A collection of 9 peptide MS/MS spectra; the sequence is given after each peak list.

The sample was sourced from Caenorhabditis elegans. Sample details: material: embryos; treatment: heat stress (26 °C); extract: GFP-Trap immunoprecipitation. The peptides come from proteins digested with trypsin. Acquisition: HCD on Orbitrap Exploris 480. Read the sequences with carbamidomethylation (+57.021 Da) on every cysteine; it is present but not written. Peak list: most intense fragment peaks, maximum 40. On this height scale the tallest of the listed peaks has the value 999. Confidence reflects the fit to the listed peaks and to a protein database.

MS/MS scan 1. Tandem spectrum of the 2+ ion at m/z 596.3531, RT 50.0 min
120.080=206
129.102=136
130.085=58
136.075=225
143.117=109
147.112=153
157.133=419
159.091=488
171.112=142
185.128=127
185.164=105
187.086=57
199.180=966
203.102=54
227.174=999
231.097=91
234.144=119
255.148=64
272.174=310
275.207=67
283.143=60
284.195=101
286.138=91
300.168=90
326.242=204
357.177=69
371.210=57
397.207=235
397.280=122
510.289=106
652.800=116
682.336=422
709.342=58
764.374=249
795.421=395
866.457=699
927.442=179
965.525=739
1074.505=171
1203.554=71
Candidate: LLVALGDIYSK
Match confidence: near certain, 99%
Not ruled out: none found
Identified fragments: 129.102: y1-H2O, 130.085: y1-NH3, 136.075: immonium Y, 143.117: int VA-CO, 147.112: y1, 157.133: int AL-CO, 171.112: int VA, 185.128: int AL, 199.180: a2, 227.174: b2, 234.144: y2, 284.195: int LVA, 286.138: int LGD, 326.242: b3, 357.177: int ALGD, 397.207: y3, 397.280: b4, 510.289: y4, 682.336: y6, 795.421: y7, 866.457: y8, 965.525: y9

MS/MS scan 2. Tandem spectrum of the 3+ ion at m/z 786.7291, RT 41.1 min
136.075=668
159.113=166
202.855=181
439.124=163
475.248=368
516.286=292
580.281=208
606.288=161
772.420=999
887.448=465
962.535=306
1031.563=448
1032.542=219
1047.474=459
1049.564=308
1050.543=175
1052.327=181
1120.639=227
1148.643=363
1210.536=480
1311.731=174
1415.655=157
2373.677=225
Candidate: IGVPRPGDVASVYCDPSLAQEK
Match confidence: very likely, 90%
Not ruled out: none found
Identified fragments: 136.075: immonium Y, 439.124: int YCD, 475.248: y4, 516.286: b11-H2O^2, 772.420: y7, 887.448: y8, 962.535: b10, 1031.563: b11-H2O, 1032.542: b11-NH3, 1047.474: y9, 1049.564: b11, 1120.639: a12, 1148.643: b12, 1210.536: y10, 1311.731: b13

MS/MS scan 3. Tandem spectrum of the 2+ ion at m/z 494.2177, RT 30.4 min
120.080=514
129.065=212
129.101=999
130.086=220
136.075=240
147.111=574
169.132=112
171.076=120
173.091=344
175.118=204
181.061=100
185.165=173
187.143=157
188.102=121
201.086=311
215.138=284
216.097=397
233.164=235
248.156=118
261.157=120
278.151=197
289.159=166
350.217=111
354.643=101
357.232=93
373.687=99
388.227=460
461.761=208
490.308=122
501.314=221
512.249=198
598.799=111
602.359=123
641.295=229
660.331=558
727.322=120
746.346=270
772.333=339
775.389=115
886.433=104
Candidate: TNMESFMK
Match confidence: near certain, 98%
Not ruled out: none found
Identified fragments: 120.080: immonium F, 129.101: y1-H2O, 130.086: y1-NH3, 147.111: y1, 188.102: a2, 216.097: b2, 278.151: y2, 512.249: y4, 641.295: y5, 772.333: y6

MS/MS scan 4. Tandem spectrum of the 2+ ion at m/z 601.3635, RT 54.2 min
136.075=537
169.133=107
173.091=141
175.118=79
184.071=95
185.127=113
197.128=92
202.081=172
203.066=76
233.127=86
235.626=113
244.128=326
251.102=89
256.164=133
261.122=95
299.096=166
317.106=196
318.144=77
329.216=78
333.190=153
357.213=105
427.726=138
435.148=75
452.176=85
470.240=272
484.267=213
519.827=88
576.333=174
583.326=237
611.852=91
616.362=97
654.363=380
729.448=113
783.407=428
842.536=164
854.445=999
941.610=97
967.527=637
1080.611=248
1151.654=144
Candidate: YPVLILELNK
Match confidence: near certain, 99%
Not ruled out: none found
Identified fragments: 136.075: immonium Y, 233.127: a2, 244.128: y2-NH3, 261.122: b2, 357.213: y3-NH3, 519.827: y9^2, 616.362: y5, 729.448: y6, 842.536: y7, 941.610: y8

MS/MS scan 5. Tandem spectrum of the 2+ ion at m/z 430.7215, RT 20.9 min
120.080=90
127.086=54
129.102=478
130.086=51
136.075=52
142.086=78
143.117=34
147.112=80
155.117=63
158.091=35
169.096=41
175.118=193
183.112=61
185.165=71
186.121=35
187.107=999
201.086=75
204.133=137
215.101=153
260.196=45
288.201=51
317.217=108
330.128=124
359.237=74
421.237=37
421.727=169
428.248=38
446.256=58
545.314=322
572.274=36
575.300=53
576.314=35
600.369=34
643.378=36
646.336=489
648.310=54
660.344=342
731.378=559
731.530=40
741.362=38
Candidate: DVAEELGK
Match confidence: near certain, 99%
Not ruled out: none found
Identified fragments: 129.102: y1-H2O, 130.086: y1-NH3, 147.112: y1, 186.121: y2-H2O, 187.107: a2, 204.133: y2, 215.101: b2, 317.217: y3, 330.128: int AEE, 428.248: y4-H2O, 446.256: y4, 575.300: y5, 646.336: y6

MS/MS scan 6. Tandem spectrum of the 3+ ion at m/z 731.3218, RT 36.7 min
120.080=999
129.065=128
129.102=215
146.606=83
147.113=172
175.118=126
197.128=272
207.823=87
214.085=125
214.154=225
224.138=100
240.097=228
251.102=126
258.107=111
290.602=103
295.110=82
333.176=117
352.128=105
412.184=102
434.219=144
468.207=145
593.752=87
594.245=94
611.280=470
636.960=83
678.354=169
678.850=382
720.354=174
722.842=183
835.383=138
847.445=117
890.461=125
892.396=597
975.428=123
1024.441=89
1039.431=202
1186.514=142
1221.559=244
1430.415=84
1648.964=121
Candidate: EQLDAQSSFFM(ox)GDSAQTGEK
Match confidence: very likely, 90%
Not ruled out: none found
Identified fragments: 120.080: immonium F, 129.102: y1-H2O, 147.113: y1, 240.097: b2-H2O, 258.107: b2, 295.110: int FM(ox), 333.176: y3, 434.219: y4, 468.207: b4-H2O, 593.752: y11^2, 720.354: y7, 835.383: y8, 892.396: y9, 975.428: y10-CH4SO, 1039.431: y10, 1186.514: y11

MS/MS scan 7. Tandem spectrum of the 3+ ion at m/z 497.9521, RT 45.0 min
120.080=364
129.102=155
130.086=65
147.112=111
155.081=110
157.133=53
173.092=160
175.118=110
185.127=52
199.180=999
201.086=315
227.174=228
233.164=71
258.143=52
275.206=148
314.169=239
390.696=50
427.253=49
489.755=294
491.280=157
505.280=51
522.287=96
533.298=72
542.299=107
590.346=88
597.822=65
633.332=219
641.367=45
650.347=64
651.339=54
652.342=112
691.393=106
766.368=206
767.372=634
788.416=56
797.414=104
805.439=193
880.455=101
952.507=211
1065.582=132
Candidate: IIAELFNTVTDKK
Match confidence: near certain, 99%
Not ruled out: none found
Identified fragments: 120.080: immonium F, 129.102: y1-H2O, 130.086: y1-NH3, 147.112: y1, 157.133: int IA-CO, 173.092: int AE-CO, 185.127: int IA, 199.180: a2, 201.086: int AE, 227.174: b2, 275.206: y2, 314.169: int IAE, 427.253: b4, 491.280: y4, 533.298: y9^2, 590.346: y5, 597.822: y10^2, 633.332: y11^2, 691.393: y6, 788.416: y7-NH3, 805.439: y7, 952.507: y8, 1065.582: y9

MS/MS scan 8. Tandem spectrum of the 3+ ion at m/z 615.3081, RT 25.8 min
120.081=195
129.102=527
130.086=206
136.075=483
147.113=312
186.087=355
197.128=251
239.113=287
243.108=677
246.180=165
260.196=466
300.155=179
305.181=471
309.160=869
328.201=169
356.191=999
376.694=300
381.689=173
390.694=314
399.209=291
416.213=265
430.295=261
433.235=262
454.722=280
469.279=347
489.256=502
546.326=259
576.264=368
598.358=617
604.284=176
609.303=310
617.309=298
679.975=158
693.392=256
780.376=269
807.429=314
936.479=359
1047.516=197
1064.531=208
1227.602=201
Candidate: HTIHQYQENFLQGTK
Match confidence: near certain, 99%
Not ruled out: none found
Identified fragments: 120.081: immonium F, 129.102: y1-H2O, 130.086: y1-NH3, 136.075: immonium Y, 147.113: y1, 186.087: int QG, 239.113: b2, 300.155: b5-H2O^2, 305.181: y3, 309.160: b5^2, 381.689: b6-H2O^2, 390.694: b6^2, 416.213: y4-NH3, 433.235: y4, 454.722: b7^2, 489.256: b4, 546.326: y5, 576.264: b9^2, 609.303: precursor-H2O^3, 617.309: b5, 693.392: y6, 780.376: b6, 807.429: y7, 936.479: y8, 1047.516: y9-NH3, 1064.531: y9, 1227.602: y10

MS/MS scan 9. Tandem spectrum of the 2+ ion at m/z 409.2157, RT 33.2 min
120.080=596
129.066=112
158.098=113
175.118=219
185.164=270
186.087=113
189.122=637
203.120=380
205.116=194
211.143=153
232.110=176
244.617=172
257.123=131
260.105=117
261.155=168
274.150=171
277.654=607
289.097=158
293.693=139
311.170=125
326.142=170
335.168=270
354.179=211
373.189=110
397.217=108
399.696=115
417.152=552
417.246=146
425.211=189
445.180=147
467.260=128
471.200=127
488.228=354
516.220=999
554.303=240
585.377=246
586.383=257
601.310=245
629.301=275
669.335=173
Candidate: AGGACVLVA
Match confidence: near certain, 99%
Not ruled out: none found
Identified fragments: 129.066: b2, 186.087: b3, 189.122: y2, 257.123: b4, 289.097: int GAC, 373.189: int CVL, 417.152: b5, 488.228: a6, 516.220: b6, 601.310: a7, 629.301: b7